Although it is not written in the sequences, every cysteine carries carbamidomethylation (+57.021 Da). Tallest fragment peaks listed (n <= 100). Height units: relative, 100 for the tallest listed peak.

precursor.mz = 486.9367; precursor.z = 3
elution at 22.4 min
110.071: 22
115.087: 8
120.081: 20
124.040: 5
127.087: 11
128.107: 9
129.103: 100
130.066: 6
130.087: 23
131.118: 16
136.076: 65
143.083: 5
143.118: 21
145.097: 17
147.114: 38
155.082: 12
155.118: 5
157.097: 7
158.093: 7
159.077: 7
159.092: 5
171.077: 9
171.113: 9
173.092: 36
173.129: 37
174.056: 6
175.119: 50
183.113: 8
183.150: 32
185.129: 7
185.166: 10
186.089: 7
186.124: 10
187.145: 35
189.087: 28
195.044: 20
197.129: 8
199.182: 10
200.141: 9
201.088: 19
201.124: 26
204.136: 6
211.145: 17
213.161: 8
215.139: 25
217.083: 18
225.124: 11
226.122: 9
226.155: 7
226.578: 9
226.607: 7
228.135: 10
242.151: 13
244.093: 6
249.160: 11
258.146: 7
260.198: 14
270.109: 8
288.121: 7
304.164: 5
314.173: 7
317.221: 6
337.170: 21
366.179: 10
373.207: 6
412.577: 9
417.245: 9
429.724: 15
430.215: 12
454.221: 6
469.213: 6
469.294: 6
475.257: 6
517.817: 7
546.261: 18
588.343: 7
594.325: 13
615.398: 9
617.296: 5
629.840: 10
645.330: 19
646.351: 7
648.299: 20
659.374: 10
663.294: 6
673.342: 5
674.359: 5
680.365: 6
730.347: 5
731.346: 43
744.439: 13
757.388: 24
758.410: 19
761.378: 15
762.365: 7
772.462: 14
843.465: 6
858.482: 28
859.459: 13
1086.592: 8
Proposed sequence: VTATDINEAQLKR
Confidence in the match: 99%
PTMs: none | Molecular formula: C61H107N19O22 | Monoisotopic mass: 1457.7838 Da | Intensity explained: 16% | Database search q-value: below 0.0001 | Precursor neutral mass: 1457.788 Da | Order not shown by the fragments: D5-I6, A9-K12
Fragment matches: {"y(1)-NH3": 158.093, "a(2)": 173.129, "y(1)": 175.119, "b(2)-H2O": 183.113, "y(3)-NH3(2+)": 200.141, "b(2)": 201.124, "b(4)": 373.207, "y(10)(2+)": 594.325, "y(5)": 615.398, "y(11)(2+)": 629.840, "y(12)(2+)": 680.365, "y(6)": 744.439, "y(7)": 858.482, "y(9)": 1086.592}

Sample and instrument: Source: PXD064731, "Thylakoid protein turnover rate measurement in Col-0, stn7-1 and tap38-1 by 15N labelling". Material from Arabidopsis thaliana was analysed. The peptides result from digestion with trypsin. Instrument: Orbitrap Exploris 240 (fragmentation by HCD).